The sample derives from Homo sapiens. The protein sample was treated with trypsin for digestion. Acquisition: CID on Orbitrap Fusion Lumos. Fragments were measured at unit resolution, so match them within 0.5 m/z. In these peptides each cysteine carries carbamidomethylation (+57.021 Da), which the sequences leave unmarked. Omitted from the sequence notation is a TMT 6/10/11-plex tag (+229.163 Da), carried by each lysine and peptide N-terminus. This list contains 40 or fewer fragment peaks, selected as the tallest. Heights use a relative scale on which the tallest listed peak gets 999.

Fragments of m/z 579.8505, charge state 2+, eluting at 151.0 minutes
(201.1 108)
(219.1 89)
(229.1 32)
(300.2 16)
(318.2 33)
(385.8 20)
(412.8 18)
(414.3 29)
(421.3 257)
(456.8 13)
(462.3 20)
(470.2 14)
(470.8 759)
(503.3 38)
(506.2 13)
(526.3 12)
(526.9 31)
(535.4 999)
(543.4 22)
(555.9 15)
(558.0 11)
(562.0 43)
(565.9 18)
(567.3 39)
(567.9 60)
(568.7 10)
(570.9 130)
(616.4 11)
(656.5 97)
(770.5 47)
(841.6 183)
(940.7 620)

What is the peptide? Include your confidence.
SLLINAVEA
ID confidence: very high, 99%

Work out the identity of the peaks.
201.1 -> y2-H2O | 219.1 -> y2 | 318.2 -> y3 | 503.3 -> y5 | 543.4 -> b3 | 570.9 -> prec-H2O^2+ | 656.5 -> b4 | 770.5 -> b5 | 841.6 -> b6 | 940.7 -> b7

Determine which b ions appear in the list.
b3, b4, b5, b6 and b7.

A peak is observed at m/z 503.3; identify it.
The ion y5 gives the peak at m/z 503.3; it corresponds to the last 5 residues (NAVEA), charge 1+.

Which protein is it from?
Pyrroline-5-carboxylate reductase 1, mitochondrial (PYCR1, P32322), residues 252 to 260; the same sequence is also encoded elsewhere (other genes: 1).